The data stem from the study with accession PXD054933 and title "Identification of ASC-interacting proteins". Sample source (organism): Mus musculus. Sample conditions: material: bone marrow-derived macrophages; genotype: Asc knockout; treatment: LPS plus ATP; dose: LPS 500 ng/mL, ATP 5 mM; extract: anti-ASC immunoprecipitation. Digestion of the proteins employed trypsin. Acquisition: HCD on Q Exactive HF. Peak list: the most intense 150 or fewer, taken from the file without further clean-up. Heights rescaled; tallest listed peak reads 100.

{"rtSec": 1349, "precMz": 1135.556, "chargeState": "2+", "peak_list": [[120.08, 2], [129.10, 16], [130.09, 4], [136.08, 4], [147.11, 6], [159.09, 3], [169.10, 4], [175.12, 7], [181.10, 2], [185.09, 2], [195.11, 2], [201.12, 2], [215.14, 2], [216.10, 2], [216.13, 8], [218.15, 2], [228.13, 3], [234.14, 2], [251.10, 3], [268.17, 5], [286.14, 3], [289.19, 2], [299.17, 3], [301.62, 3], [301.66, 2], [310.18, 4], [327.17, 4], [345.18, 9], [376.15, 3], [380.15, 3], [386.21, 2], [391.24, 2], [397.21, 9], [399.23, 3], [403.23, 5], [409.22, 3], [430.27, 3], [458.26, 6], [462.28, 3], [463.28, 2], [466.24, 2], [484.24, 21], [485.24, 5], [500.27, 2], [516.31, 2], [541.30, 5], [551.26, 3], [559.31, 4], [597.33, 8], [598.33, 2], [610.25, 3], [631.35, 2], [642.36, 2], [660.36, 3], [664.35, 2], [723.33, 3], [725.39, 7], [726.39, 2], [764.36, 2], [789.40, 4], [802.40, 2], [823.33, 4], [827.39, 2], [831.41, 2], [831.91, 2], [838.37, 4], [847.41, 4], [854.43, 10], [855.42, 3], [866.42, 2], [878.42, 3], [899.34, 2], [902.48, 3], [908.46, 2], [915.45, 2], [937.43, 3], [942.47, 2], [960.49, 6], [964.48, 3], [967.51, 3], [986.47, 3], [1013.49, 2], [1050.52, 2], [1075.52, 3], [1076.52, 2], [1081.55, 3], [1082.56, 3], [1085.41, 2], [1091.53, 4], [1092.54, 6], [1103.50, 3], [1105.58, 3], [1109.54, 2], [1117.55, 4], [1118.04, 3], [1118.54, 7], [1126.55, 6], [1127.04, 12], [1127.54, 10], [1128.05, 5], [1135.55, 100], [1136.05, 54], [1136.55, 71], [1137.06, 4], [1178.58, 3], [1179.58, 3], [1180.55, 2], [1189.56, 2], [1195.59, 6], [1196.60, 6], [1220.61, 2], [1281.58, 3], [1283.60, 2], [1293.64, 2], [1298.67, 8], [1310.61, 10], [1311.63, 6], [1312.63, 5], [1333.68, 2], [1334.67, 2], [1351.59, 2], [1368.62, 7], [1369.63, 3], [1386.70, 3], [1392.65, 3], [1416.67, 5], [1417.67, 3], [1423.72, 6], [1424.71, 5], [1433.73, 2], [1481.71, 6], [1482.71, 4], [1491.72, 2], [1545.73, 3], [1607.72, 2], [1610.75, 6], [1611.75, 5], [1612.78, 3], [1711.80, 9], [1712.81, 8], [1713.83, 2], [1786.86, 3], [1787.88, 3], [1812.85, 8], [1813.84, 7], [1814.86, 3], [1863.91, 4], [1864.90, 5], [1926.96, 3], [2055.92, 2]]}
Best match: unassigned